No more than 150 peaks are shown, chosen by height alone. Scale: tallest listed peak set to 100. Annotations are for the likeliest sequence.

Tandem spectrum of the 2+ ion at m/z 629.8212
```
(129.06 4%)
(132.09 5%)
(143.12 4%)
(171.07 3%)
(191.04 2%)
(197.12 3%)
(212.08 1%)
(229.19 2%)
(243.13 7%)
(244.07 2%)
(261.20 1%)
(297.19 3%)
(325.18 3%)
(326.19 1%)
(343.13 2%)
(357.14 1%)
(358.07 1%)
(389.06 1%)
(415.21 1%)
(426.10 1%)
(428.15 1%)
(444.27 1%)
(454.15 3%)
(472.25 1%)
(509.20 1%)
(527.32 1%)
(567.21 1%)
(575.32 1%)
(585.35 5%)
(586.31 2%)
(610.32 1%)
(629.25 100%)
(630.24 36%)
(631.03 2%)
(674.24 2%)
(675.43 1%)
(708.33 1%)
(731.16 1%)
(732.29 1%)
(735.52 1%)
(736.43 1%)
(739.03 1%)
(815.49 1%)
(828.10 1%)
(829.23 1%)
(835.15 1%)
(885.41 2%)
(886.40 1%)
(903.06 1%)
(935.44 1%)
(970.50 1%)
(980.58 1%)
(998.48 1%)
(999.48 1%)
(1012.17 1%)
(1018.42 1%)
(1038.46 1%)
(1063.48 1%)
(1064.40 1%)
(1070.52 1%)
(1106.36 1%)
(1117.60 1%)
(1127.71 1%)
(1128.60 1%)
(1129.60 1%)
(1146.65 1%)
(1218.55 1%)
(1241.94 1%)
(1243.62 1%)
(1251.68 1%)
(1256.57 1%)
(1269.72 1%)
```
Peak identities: 132.09 [y(1)], 143.12 [a(2)], 171.07 [b(2)], 243.13 [y(2)-H2O], 261.20 [y(2)], 428.15 [b(5)], 509.20 [b(6)-H2O], 527.32 [b(6)], 585.35 [y(6)], 586.31 [y(6) 13C], 674.24 [b(7)], 732.29 [y(7)], 885.41 [b(10)], 886.40 [b(10) 13C], 970.50 [a(11)], 980.58 [b(11)-H2O], 998.48 [b(11)], 999.48 [y(10)-H2O], 1070.52 [y(11)-H2O]
Hits:
#1 GLAGEVM(ox)PGGIEL (99%)
Modifications: oxidation on M7
Formula: C54H91N13O19S
Monoisotopic mass: 1257.6275 Da
Share of listed intensity explained: 17%
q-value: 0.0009

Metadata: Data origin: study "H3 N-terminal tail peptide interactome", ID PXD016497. Derived from Xenopus laevis. Sample conditions: material: egg extract; extract: biotinylated H3.3 N-terminal tail peptide pull-down, streptavidin beads. Peptides were generated by digestion with trypsin. Acquisition details: instrument Orbitrap Fusion, fragmentation HCD. Fragment tolerance: 0.5 m/z.